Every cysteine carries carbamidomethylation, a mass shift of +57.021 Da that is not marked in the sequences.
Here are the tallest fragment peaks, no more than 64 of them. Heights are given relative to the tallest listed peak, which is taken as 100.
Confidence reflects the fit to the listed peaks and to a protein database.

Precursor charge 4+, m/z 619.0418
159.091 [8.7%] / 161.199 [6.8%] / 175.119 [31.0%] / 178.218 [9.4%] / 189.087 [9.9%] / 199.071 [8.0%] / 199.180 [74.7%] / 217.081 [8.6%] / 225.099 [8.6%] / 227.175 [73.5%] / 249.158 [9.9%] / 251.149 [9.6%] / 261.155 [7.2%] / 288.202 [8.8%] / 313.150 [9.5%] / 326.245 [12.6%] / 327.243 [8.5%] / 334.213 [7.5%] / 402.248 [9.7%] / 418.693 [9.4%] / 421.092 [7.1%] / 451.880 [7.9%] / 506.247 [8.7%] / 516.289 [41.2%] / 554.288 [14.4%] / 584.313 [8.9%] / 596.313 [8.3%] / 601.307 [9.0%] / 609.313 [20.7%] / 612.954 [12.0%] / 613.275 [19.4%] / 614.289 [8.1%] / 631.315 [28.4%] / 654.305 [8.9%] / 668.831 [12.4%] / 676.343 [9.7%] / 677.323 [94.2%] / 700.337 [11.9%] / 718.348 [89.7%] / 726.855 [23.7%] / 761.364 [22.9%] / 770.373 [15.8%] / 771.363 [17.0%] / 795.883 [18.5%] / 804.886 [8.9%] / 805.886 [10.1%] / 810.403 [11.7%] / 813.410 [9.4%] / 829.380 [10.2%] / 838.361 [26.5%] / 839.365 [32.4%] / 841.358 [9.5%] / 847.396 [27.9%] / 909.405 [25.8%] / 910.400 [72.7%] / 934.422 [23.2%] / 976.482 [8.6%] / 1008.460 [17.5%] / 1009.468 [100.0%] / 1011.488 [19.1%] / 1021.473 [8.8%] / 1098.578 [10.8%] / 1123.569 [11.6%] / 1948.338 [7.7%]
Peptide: TTQWHRPSLMDVSSESDNNIR
Est. probability: 99%
Mods: none
Calculated monoisotopic mass: 2472.1452 Da
Error: -2.9 ppm
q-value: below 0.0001
Protein match: E3 ubiquitin-protein ligase NEDD4-like (NEDD4L, Q96PU5)
Position in protein: 218-238
Annotated peaks: {"imm(W)": 159.091, "y1": 175.119, "internal SE-CO": 189.087, "internal SE-H2O": 199.071, "internal SE": 217.081, "y2": 288.202, "b3-H2O": 313.150, "y3": 402.248, "b11^3": 451.880, "y4": 516.289, "b9^2": 554.288, "y5-NH3": 614.289, "y5": 631.315, "b5": 654.305, "b11^2": 677.323, "y6-H2O": 700.337, "y6": 718.348, "b12^2": 726.855, "b13-H2O^2": 761.364, "b13^2": 770.373, "b14-H2O^2": 804.886, "b6": 810.403, "y7-H2O": 829.380, "y7": 847.396, "y8": 934.422, "b8-H2O": 976.482}

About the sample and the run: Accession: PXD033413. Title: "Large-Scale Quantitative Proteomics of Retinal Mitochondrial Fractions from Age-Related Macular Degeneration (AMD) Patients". The sample was prepared from Homo sapiens. Recorded for this sample: material: retinal pigment epithelium, organelle-enriched fraction; clinical group: early AMD (Minnesota Grading System stage 2). The peptides come from proteins digested with trypsin. The instrument in this experiment was Orbitrap Fusion Lumos.